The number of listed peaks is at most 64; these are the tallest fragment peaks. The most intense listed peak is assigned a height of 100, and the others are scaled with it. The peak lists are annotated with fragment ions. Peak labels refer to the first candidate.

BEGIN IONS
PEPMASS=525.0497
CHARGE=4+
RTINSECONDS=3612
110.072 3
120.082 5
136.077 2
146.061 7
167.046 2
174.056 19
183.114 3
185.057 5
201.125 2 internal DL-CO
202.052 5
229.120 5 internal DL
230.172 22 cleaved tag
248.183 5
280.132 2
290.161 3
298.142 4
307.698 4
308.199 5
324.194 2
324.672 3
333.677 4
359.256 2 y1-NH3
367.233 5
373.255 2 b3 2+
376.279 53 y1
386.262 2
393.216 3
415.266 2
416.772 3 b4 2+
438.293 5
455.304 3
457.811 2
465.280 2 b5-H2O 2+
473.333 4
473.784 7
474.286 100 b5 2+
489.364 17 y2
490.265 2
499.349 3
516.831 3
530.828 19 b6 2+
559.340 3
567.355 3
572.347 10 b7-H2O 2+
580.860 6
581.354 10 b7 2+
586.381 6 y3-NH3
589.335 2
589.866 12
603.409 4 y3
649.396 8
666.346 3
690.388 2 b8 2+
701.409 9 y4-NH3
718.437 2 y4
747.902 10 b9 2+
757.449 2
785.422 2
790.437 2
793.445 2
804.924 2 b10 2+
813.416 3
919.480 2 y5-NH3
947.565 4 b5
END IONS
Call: (+229.16)-K(+229.16)SASDLTW(+31.99)DNLK(+229.16) (90%)
Elemental formula: C84[13C]12H156N19[15N]3O29
Calculated monoisotopic mass: 2096.1722 Da
Matched intensity: 63%
Bonds covered: 9 of 11
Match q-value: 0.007
Neutral mass: 2096.170 Da

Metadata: Organisms in this study: Homo sapiens and Rattus norvegicus. Digestion: trypsin. Spectra from Orbitrap Fusion Lumos, fragmentation method HCD.